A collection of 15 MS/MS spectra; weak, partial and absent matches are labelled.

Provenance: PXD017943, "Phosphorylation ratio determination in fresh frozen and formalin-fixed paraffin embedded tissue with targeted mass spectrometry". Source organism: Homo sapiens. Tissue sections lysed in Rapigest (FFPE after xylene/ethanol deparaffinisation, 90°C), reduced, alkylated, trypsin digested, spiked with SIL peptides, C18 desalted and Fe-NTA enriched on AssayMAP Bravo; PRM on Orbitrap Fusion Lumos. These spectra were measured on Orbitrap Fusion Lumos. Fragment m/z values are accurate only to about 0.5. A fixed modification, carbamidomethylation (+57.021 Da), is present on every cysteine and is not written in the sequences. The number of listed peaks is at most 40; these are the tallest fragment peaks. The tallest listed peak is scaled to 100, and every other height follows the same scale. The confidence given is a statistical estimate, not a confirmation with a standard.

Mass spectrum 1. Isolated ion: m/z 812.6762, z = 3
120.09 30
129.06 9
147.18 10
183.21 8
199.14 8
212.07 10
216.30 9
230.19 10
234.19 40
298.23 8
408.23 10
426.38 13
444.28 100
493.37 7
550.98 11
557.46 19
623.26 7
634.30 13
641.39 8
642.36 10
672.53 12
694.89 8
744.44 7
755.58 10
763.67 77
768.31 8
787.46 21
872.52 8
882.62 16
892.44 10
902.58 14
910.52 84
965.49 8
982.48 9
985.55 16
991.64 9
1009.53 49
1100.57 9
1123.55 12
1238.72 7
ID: KGGEFDEFVNDDT(+79.97)DDDLPISK
Confidence in the match: 99%
Explained peaks:
444.28  y4
910.52  b8
763.67  y13++
1009.53  b9
234.19  y2
120.09  F immonium
787.46  y7
557.46  y5
985.55  y9-H3PO4
902.58  y8
634.30  b6
426.38  y4-H2O
1123.55  b10
672.53  y6
550.98  y10-H3PO4++
147.18  y1
892.44  b8-H2O
1100.57  y10-H3PO4
1238.72  b11
493.37  y9-H3PO4++

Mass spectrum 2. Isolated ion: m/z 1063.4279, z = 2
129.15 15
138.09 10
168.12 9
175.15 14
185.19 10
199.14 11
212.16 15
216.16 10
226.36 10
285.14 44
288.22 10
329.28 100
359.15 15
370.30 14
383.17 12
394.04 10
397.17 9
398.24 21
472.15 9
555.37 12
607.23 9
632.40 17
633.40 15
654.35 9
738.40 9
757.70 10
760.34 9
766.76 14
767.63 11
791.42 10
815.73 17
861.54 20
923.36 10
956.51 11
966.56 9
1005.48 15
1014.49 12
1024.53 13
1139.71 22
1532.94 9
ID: SQS(+79.97)LPNS(+79.97)LDYTQTSDPGR
Confidence in the match: 85%
Competing matches: S(+79.97)QSLPNS(+79.97)LDYTQTSDPGR (10%)
Explained peaks (top candidate):
329.28  y3
285.14  b3-H3PO4
1139.71  y10
398.24  b4-H3PO4
861.54  y8
632.40  y6
175.15  y1
1024.53  y9
1014.49  p-H3PO4++
383.17  b3
199.14  b2-NH3
216.16  b2
760.34  y7

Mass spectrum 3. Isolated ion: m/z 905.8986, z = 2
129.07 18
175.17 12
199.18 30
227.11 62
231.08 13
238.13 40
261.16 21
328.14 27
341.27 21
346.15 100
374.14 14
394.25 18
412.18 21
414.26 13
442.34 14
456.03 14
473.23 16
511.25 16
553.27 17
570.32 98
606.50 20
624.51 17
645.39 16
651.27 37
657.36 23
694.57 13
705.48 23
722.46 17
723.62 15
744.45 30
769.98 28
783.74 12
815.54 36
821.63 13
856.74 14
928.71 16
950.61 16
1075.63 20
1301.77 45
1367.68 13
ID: SSS(+79.97)PAPEFLASSPPDNK
Confidence in the match: 95%
Explained peaks:
570.32  y5
1301.77  y12
651.27  y12++
815.54  y8
744.45  y7
769.98  y15-H3PO4++
657.36  y6
261.16  y2
412.18  b5-H3PO4
341.27  b4-H3PO4
1075.63  y10
129.07  y1-H2O
553.27  y5-NH3
928.71  y9
473.23  y4
175.17  b2

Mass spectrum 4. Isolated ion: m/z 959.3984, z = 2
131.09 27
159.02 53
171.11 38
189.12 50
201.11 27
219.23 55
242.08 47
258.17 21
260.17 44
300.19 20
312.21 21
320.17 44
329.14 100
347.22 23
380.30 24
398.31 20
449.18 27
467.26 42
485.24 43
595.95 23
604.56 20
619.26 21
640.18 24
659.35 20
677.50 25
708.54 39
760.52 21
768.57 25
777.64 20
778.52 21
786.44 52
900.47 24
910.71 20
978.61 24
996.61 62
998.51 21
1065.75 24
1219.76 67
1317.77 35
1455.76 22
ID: SATSSS(+79.97)PGS(+79.97)PIHSLETSL
Confidence in the match: 80%
Competing matches: SATS(+79.97)SSPGS(+79.97)PIHSLETSL (10%); SATSS(+79.97)SPGS(+79.97)PIHSLETSL (10%)
Explained peaks (top candidate):
329.14  b4-H2O
1219.76  y12-H3PO4
996.61  y9
219.23  y2
159.02  b2
786.44  y7
242.08  b3-H2O
320.17  y3
260.17  b3
1317.77  y12
449.18  y4
131.09  a2
201.11  y2-H2O
768.57  y7-H2O
978.61  y9-H2O
1065.75  y10-H3PO4
347.22  b4
777.64  y14-H2O++
659.35  y12++
910.71  p-H3PO4++

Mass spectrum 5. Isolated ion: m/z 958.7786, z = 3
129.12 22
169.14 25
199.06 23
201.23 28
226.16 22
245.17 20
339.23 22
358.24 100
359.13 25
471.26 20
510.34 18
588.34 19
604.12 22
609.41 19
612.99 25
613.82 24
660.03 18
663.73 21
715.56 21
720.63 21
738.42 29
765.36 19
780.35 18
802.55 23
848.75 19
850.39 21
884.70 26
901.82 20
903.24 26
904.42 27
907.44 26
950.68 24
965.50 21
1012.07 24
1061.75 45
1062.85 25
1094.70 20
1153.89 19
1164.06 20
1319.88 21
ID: no peptide assigned

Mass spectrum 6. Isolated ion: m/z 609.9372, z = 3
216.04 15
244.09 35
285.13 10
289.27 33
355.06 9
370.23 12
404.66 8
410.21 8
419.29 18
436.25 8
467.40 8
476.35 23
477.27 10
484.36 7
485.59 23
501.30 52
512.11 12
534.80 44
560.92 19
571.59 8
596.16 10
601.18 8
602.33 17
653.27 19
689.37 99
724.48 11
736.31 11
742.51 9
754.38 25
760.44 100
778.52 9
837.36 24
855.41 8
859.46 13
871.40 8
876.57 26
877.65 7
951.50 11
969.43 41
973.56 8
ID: RQS(+79.97)SGSATNVASTPDNR
Confidence in the match: 45%
Competing matches: RQSS(+79.97)GSATNVASTPDNR (40%); RQSSGS(+79.97)ATNVASTPDNR (10%)
Explained peaks (top candidate):
760.44  y7
689.37  y6
501.30  y4
534.80  b10++
969.43  b9
289.27  y2
754.38  b7
837.36  b8-H2O
485.59  b9++ or b10-H3PO4++
476.35  b9-H2O++
419.29  b8-H2O++
602.33  y5
859.46  y8
736.31  b7-H2O
285.13  b2
596.16  b5
778.52  b16-H3PO4++
973.56  y9
855.41  b8
436.25  b9-H3PO4++
871.40  b9-H3PO4
484.36  y4-NH3

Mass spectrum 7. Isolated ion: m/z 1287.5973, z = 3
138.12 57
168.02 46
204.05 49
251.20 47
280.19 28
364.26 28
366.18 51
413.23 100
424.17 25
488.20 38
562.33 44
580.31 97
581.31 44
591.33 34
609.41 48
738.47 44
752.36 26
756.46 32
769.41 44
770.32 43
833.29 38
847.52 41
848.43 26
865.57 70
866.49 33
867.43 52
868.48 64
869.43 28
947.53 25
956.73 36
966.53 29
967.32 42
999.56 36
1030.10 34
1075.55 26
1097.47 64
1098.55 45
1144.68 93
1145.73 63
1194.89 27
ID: not identified

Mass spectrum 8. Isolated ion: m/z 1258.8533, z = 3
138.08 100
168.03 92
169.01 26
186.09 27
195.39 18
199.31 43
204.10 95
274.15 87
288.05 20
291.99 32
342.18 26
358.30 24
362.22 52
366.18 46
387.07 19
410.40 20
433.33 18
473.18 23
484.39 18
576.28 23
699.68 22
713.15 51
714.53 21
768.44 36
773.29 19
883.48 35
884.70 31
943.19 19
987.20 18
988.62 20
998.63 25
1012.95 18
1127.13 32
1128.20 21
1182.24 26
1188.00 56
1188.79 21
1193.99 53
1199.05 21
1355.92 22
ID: no confident match

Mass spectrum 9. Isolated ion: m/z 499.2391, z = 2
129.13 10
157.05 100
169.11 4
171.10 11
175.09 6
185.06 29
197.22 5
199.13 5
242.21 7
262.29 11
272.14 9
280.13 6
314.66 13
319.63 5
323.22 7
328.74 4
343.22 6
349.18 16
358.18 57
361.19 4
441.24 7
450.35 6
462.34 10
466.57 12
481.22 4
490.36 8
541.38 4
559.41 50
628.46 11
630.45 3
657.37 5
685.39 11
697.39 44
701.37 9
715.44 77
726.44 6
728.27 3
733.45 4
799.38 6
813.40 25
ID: AISS(+79.97)PTVSR
Confidence in the match: 99%
Explained peaks:
157.05  a2
715.44  y7-H3PO4
358.18  y7-H3PO4++
559.41  y5
185.06  b2
813.40  y7
314.66  y6-H3PO4++
262.29  y2
628.46  y6-H3PO4
462.34  y4
272.14  b3
490.36  p-H2O++
280.13  y5++
726.44  y6
343.22  y3-H2O
175.09  y1
361.19  y3
541.38  y5-H2O

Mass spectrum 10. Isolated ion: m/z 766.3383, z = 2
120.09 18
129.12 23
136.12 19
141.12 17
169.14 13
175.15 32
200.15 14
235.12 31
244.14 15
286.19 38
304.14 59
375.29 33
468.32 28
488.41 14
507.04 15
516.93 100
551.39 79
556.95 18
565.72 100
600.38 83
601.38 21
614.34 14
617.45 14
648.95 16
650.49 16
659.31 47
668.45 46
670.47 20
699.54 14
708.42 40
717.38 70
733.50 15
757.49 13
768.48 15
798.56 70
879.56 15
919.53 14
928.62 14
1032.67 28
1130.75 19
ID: FSS(+79.97)PHQS(+79.97)LLSIR
Confidence in the match: 98%
Explained peaks:
565.72  y9++
516.93  y9-H3PO4++
600.38  y10-H3PO4++
798.56  y7-H3PO4
717.38  p-H3PO4++
304.14  b3-H3PO4
375.29  y3
175.15  y1
235.12  b2
1032.67  y9-H3PO4
468.32  y8-H3PO4++
601.38  y5
670.47  y6-H3PO4
1130.75  y9
556.95  y9-H2O++
768.48  y6
488.41  y4
757.49  p-H2O++

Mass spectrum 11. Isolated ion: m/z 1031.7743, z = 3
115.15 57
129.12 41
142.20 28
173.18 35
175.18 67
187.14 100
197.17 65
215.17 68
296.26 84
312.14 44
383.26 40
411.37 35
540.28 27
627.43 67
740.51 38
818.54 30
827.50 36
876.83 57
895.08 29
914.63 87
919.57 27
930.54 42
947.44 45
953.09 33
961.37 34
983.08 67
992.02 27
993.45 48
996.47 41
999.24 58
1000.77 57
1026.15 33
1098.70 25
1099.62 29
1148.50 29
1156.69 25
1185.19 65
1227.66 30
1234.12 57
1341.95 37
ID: none found

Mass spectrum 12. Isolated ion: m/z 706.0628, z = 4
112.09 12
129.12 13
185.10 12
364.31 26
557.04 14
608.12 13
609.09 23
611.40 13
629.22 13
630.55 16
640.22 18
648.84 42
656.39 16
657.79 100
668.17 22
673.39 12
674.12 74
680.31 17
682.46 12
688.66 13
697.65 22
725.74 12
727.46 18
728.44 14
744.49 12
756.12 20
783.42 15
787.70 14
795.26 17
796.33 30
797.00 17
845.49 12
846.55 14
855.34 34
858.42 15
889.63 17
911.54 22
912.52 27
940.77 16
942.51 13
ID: unidentified

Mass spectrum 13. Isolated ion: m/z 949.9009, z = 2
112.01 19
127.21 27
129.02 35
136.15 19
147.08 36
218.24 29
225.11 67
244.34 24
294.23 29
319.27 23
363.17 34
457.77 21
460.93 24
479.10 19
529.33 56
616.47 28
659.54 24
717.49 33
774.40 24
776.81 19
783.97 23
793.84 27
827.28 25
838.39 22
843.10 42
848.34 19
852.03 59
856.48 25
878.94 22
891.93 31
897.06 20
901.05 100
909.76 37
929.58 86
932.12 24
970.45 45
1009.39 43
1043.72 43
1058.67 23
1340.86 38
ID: SHS(+79.97)S(+79.97)PSLNPDTSPITAK
Confidence in the match: 90%
Explained peaks:
901.05  p-H3PO4++
929.58  y9
225.11  b2
529.33  y5
970.45  b8
1043.72  y10
1340.86  y13
147.08  y1
717.49  y7
294.23  b3-H3PO4
218.24  y2
616.47  y6
856.48  b7
319.27  y3
838.39  b7-H2O

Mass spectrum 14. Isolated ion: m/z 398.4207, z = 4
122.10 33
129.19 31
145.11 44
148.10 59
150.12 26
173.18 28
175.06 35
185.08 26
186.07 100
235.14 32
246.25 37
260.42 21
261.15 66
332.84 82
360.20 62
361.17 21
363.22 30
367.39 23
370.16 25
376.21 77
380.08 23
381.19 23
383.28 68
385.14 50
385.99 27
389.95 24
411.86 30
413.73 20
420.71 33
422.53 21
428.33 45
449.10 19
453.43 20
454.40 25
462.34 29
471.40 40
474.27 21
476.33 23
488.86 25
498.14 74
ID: FIDPT(+79.97)DHGS(+79.97)KSVK
Confidence in the match: 40%
Competing matches: FIDPTDHGS(+79.97)KS(+79.97)VK (35%); FIDPT(+79.97)DHGSKS(+79.97)VK (20%)
Explained peaks (top candidate):
376.21  b3
261.15  b2
385.14  b6++
246.25  y2
411.86  y7++

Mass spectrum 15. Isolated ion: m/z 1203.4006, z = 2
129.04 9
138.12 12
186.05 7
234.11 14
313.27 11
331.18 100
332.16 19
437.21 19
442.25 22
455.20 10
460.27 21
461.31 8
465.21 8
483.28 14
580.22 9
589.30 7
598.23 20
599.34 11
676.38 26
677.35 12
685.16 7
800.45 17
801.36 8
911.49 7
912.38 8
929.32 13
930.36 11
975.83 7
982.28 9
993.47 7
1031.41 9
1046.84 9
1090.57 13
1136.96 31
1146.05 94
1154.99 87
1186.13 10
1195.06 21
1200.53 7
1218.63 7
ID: ESEHDSDESSDDDS(+79.97)DSEEPSK
Confidence in the match: 35%
Competing matches: ESEHDSDES(+79.97)SDDDSDSEEPSK (30%); ESEHDSDESS(+79.97)DDDSDSEEPSK (30%)
Explained peaks (top candidate):
331.18  y3
676.38  y6
442.25  y4-H2O
460.27  y4
598.23  b5
800.45  b7
234.11  y2
483.28  b4
929.32  b8
677.35  y6 13C
313.27  y3-H2O
455.20  a4
129.04  y1-H2O
580.22  b5-H2O
801.36  b7 13C
461.31  y4 13C
465.21  b4-H2O
911.49  b8-H2O
589.30  y5
1200.53  b11-H2O
685.16  b6